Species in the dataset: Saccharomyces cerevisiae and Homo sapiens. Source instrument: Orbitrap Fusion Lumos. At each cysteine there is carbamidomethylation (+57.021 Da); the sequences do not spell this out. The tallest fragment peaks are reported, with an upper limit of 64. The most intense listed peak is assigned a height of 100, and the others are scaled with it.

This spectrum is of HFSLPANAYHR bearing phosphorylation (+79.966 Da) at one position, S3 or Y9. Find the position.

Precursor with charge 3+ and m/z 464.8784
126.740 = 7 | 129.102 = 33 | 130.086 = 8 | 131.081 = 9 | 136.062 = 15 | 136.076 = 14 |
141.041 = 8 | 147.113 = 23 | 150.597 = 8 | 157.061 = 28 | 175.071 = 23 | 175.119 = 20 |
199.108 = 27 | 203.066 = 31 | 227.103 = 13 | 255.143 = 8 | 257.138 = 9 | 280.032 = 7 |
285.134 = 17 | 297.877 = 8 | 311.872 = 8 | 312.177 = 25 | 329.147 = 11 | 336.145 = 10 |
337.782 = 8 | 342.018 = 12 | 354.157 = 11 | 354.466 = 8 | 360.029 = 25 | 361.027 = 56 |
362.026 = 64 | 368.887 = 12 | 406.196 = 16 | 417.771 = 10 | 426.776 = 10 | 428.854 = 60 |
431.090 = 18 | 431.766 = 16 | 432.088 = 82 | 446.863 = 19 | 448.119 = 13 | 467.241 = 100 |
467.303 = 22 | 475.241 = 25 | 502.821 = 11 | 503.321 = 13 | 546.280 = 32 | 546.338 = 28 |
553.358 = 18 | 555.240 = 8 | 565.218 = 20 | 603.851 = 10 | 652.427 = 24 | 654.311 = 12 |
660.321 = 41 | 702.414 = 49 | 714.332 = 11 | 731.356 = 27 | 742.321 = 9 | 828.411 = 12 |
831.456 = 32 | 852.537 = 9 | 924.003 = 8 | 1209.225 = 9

The modification resides on S3; written in full, HFS(+79.97)LPANAYHR. It is S3, and not Y9, that fits y4 at 546.280, y5 at 660.321 and y6 at 731.356.

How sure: almost certain, 99%
Annotation: 136.076 -> imm. Y, 175.119 -> y1, 257.138 -> a2, 285.134 -> b2, 312.177 -> y2, 354.157 -> b3-98, 406.196 -> y7-17^2, 467.241 -> b4-98, 475.241 -> y3, 546.280 -> y4, 565.218 -> b4, 660.321 -> y5, 714.332 -> y6-17, 731.356 -> y6, 828.411 -> y7